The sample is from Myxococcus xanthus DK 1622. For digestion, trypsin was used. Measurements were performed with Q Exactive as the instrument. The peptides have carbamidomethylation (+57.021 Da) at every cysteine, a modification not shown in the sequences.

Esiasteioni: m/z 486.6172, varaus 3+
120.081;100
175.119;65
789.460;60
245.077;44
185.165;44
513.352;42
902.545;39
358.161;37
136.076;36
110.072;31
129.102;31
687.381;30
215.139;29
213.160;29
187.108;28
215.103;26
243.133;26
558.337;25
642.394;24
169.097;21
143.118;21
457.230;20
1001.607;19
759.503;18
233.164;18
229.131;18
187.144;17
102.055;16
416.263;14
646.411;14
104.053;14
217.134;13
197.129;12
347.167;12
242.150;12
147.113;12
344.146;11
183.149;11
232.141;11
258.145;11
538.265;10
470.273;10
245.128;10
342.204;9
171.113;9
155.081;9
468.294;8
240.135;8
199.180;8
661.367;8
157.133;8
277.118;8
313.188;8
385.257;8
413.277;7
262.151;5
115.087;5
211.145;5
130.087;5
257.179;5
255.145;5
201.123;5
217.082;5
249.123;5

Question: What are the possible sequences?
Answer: VDEIVIFEPLRK (confident)

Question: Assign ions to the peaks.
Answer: {"102.06": "immonium E", "120.08": "immonium F", "129.10": "y(1)-H2O", "130.09": "y(1)-NH3", "147.11": "y(1)", "187.11": "a(2)", "215.10": "b(2)", "257.18": "y(4)²⁺", "313.19": "y(5)-NH3²⁺", "342.20": "internal EIV", "344.15": "b(3)", "358.16": "internal DEI", "457.23": "b(4)", "513.35": "y(4)", "642.39": "y(5)", "789.46": "y(6)", "902.55": "y(7)", "1001.61": "y(8)"}

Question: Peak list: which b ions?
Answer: b2, b3 and b4.

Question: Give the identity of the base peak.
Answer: Ion: immonium F. m/z: 120.081. Corresponds to the immonium ion of phenylalanine.

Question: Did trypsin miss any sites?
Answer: 1; cleavage was missed after R11.